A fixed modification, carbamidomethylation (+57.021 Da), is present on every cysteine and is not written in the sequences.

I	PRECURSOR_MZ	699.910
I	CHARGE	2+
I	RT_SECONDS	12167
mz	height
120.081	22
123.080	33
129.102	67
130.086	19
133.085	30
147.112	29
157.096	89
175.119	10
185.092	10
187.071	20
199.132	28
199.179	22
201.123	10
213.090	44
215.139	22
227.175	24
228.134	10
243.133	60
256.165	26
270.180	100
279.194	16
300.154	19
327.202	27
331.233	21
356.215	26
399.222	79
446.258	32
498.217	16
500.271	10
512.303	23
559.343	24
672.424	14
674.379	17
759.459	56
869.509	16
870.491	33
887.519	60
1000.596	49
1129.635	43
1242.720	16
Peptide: [Carbamyl]-LLEIQSLLDAIK [almost certain, 99%]
Modifications: carbamylation on the N-terminus
Elemental formula: C63H111N15O20
Monoisotopic mass: 1397.8130 Da
Share of listed intensity explained: 77%
Bonds covered: 10 of 11
Species: Homo sapiens
Observed mass: 1397.805 Da
Order not shown by the fragments: A10-I11
Fragment assignments: {"y_1": 147.112, "y_3": 331.233, "y_4": 446.258, "y_5": 559.343, "y_6": 672.424, "y_7": 759.459, "y_8": 887.519, "y_9": 1000.596, "y_10": 1129.635, "y_11": 1242.720, "b_1": 157.096, "b_2": 270.180, "b_3": 399.222, "b_4": 512.303, "y_1-NH3": 130.086, "y_8-H2O": 869.509, "y_8-NH3": 870.491, "a_1": 129.102, "internal DA": 187.071, "internal LL-CO": 199.179, "internal SL": 201.123, "internal LE-CO": 215.139, "internal LL": 227.175, "internal LE": 243.133, "internal LDA": 300.154, "internal LEI": 356.215}

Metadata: Source organism: Homo sapiens. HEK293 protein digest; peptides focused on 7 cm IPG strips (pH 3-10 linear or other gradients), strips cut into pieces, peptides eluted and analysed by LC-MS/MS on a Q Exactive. Conditions of this sample: run type: fraction series; strain: HEK293; material: cells; dose: 1 mg peptide; fraction: 01. Cleavage enzyme: trypsin. The technique used to fragment the peptides was HCD.